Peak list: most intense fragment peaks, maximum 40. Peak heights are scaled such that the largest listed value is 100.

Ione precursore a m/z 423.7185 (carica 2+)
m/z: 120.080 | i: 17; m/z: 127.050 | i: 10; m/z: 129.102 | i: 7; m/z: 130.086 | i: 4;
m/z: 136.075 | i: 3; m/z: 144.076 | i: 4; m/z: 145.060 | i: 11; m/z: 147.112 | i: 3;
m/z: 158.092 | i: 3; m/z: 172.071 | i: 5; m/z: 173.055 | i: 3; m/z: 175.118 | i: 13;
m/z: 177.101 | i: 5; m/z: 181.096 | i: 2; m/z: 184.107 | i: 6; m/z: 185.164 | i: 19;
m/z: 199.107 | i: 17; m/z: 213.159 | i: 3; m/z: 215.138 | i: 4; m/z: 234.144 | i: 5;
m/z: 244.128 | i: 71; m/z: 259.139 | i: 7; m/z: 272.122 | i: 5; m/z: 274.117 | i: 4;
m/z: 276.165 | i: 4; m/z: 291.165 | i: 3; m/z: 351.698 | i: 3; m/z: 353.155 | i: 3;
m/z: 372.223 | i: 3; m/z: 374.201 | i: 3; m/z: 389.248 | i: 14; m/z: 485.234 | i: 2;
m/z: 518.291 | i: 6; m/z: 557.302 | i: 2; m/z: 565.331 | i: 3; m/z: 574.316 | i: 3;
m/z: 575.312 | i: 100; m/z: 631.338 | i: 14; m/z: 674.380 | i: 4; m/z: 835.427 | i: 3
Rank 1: [Carbamidomethyl]-DVGELTR
Estimated confidence: more likely than not
Alternatives: D[Carbamidomethyl]VGELTR (less likely)
The fragments leave the site open.
Protein: Dolichyl-diphosphooligosaccharide--protein glycosyltransferase subunit STT3 (STT3, P39007)
Location: 694-700
Organism: Saccharomyces cerevisiae
Neutral mass: 845.422 Da
Fragment ions (best match): 145.06 (a1), 158.09 (y1-NH3), 173.06 (b1), 175.12 (y1), 215.14 (internal-LT), 244.13 (a2), 259.14 (y2-NH3), 272.12 (b2), 276.17 (y2), 372.22 (y3-NH3), 389.25 (y3), 518.29 (y4), 557.30 (y5-H2O), 575.31 (y5), 674.38 (y6)

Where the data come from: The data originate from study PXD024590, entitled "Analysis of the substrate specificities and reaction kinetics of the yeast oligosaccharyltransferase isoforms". Taxon: Saccharomyces cerevisiae. Sample conditions: strain: BY4742 derivative; material: purified oligosaccharyltransferase complex; genotype: OST3 complex only (ost6 deletion, OST3 overexpression, OST4-1D4 tag); extract: tryptic peptides, EndoH deglycosylated. Cleaved with trypsin. Instrument: Q Exactive, HCD.